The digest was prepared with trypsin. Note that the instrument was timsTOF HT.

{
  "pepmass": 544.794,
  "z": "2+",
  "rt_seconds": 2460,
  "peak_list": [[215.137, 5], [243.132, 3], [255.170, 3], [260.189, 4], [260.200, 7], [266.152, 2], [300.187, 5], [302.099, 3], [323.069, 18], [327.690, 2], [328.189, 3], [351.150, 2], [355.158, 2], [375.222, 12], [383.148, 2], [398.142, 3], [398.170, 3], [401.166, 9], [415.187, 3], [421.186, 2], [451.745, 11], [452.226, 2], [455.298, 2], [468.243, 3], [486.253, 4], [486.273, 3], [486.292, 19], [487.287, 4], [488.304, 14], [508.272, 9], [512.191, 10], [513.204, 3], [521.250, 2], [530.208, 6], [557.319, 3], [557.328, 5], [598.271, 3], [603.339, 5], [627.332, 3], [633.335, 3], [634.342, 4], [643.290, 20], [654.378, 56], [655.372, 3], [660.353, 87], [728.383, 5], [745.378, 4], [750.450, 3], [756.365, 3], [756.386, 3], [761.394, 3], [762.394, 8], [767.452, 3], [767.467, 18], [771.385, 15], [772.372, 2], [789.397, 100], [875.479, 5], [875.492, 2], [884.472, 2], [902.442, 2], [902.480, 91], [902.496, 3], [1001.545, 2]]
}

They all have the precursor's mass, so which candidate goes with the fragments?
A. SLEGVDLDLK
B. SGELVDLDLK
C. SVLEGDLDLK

Candidate C.

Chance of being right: 0.99
Fragment annotation: y7 at 789.397, y8 at 902.480, y6 at 660.353, y7-H2O at 771.385, y4 at 488.304, y3 at 375.222, y8^2+ at 451.745, int(GDLD) at 401.166, y2 at 260.200, y5 at 603.339, b3 at 300.187, int(LE-CO) at 215.137, b5 at 486.253, int(LE) at 243.132, int(EGD) at 302.099, b5-H2O at 468.243, y9 at 1001.545, y7-NH3 at 772.372, y8-H2O at 884.472